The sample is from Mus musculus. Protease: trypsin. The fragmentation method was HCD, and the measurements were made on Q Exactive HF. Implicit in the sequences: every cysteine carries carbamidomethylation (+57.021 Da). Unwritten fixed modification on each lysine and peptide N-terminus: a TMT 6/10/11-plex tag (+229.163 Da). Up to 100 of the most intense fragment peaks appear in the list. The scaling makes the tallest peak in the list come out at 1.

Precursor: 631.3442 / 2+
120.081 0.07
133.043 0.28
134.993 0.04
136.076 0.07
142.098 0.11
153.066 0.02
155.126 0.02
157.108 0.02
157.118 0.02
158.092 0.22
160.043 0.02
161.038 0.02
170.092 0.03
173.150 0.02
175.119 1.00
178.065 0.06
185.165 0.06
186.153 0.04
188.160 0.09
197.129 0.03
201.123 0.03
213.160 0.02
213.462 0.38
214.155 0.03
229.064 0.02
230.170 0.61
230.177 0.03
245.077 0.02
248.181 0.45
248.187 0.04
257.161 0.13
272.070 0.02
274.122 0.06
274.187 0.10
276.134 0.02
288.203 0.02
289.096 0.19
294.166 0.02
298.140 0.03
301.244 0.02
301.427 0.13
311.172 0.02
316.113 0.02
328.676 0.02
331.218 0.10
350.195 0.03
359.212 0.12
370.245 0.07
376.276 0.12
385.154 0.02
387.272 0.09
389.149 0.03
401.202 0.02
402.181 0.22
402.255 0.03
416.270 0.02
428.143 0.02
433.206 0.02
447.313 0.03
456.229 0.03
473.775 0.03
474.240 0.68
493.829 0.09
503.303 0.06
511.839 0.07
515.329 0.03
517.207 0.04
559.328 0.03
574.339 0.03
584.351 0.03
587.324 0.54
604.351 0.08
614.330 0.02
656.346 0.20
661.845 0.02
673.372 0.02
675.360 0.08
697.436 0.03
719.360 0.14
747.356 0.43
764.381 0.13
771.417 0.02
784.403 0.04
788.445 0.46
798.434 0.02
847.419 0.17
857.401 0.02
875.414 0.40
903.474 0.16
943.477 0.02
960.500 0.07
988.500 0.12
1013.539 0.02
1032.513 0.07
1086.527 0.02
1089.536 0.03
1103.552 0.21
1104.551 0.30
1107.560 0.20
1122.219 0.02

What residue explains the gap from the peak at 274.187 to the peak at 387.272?
gap=113.085; residue=leucine or isoleucine (L/I); residue mass=113.084

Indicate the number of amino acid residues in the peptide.
It contains 8 residues.

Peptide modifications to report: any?
No modification to report.

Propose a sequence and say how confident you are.
EDLCQLVR
Match confidence: 0.99

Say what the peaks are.
133.043 is Imm-C(cam); 157.108 is y1-H2O; 158.092 is y1-NH3; 175.119 is y1; 185.165 is int LV-CO; 213.160 is int LV; 230.170 is tag ion; 257.161 is y2-NH3; 274.122 is int LC; 274.187 is y2; 289.096 is int CQ; 331.218 is a1; 359.212 is b1; 370.245 is y3-NH3; 387.272 is y3; 389.149 is int DLC; 402.181 is int LCQ; 456.229 is b2-H2O; 474.240 is b2; 515.329 is y4; 517.207 is int DLCQ; 559.328 is a3; 587.324 is b3; 675.360 is y5; 719.360 is a4; 747.356 is b4; 771.417 is y6-NH3; 788.445 is y6; 847.419 is a5; 857.401 is b5-H2O; 875.414 is b5; 903.474 is y7; 960.500 is a6; 988.500 is b6

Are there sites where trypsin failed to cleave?
Zero missed sites.

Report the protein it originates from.
Protein mono-ADP-ribosyltransferase PARP4 (Parp4, E9PYK3), residues 340 to 347.